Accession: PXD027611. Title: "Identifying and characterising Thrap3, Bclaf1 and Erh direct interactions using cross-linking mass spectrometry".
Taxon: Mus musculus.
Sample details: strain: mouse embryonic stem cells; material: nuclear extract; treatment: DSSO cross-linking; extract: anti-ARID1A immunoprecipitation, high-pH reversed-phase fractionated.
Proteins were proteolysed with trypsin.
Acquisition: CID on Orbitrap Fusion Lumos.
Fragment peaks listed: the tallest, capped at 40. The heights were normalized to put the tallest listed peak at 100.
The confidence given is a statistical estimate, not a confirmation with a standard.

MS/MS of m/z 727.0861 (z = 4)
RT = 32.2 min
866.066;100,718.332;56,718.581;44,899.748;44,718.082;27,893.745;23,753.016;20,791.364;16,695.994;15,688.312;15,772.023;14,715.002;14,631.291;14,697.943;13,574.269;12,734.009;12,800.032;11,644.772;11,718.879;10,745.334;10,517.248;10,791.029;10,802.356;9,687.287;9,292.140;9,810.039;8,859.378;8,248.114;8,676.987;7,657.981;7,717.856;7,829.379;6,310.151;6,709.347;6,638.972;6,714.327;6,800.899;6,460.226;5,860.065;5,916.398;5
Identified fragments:
y6	460.226
y7 +G	517.248
y8 +G	574.269
y9 +G	631.291
y10 +G	688.312
y11 +G	745.334
y12 +G	802.356
y13 +G	859.378
y14 +G	916.398
y20++	644.772
y30+++	800.032
y32+++ +PT	866.066
y33+++ +T	899.748
b3 +AHT	310.151
b3-H2O	292.140
Top candidate: AHTPTPGIYMGRPTHSGGGGGGGGGGGGGGGGGGR
Estimated probability: 90%
Molecular formula: C117H181N45O41S | Calculated mass: 2904.3182 Da | Species: Mus musculus | Observed mass: 2904.315 Da | Order not shown by the fragments: A1-H2, P4-T5, P6-H15, S16-G21, G30-R35